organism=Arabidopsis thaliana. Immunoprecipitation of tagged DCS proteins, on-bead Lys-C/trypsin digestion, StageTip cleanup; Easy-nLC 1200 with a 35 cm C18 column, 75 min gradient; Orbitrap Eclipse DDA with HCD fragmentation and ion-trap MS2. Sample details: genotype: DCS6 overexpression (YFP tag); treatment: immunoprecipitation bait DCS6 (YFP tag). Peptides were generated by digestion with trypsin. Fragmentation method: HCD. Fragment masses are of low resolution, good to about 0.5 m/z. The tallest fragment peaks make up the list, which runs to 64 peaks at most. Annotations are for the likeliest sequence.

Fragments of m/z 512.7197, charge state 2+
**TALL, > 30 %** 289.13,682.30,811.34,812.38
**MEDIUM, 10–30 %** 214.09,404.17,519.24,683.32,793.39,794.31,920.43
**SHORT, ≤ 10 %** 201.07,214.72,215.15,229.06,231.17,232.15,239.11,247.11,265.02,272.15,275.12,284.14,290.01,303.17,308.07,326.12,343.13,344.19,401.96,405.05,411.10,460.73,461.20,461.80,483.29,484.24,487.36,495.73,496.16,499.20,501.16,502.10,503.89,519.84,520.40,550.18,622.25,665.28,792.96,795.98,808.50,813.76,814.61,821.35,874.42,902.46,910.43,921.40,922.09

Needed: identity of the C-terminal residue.
It is arginine (R).

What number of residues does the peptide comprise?
Its length is 9 residues.

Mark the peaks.
289.13 = y3, 404.17 = y4, 519.24 = y5, 682.30 = y6, 811.34 = y7, 910.43 = y8, 214.09 = b2, 343.13 = b3, 793.39 = b7, 665.28 = y6-17, 326.12 = b3-17, 405.05 = y4 iso1, 683.32 = y6 iso1, 812.38 = y7 iso1

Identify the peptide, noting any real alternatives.
NVEYDDGGR
P(correct): 0.99

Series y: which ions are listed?
y3, y4, y5, y6, y7 and y8.

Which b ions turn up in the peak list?
b2, b3 and b7.

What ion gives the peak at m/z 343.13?
That peak, m/z 343.13, is b3: the first 3 residues (NVE), charge 1+.